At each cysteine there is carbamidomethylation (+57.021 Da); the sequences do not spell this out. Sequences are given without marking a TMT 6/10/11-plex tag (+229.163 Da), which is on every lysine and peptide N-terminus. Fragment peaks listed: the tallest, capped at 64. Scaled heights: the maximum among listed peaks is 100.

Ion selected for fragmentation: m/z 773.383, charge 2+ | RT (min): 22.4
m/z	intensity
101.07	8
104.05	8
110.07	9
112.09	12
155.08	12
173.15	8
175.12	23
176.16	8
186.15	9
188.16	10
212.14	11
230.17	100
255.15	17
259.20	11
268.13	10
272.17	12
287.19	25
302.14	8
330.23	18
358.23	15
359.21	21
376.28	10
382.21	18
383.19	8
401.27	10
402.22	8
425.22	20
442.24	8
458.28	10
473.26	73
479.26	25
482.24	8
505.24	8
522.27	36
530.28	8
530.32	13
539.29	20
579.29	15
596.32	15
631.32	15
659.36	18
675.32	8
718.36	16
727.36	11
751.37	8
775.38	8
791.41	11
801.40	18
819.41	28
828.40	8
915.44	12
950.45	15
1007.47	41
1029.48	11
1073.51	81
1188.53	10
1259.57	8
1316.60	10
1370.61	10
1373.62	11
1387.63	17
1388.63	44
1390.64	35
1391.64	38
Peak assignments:
y1	175.12
y2	272.17
y4	442.24
y5	539.29
y6	596.32
y7	727.36
y8	828.40
y9	915.44
y11	1073.51
y12	1188.53
y13	1259.57
b1	287.19
b2	358.23
b3	473.26
b4	530.28
b5	631.32
b6	718.36
b7	819.41
b8	950.45
b9	1007.47
y2-NH3	255.15
y4-NH3	425.22
y5-NH3	522.27
y6-NH3	579.29
b7-H2O	801.40
a1	259.20
a2	330.23
a7	791.41
int(GP)	155.08
int(GPP[Oxidation])	268.13
immonium M	104.05
immonium R-NH3	112.09
whole tag	230.17
Top hit: GADGTSTMGPP[Oxidation]GPR [99%]
Calculated mass: 1544.7456 Da
Explained intensity: 63%
Protein match: Collagen alpha-1(XV) chain (Col15a1, O35206)
Residues: 764-777
Measured neutral mass: 1544.751 Da
Stretches of unproven order: P11-G12

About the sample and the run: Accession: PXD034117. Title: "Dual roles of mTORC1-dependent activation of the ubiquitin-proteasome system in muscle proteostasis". The sample comes from Mus musculus. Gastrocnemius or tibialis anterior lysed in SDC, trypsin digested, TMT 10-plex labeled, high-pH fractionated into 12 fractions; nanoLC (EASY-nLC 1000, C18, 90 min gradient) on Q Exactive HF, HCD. The sample: material: skeletal muscle. The peptides come from proteins digested with trypsin. The measurements were made on Q Exactive HF.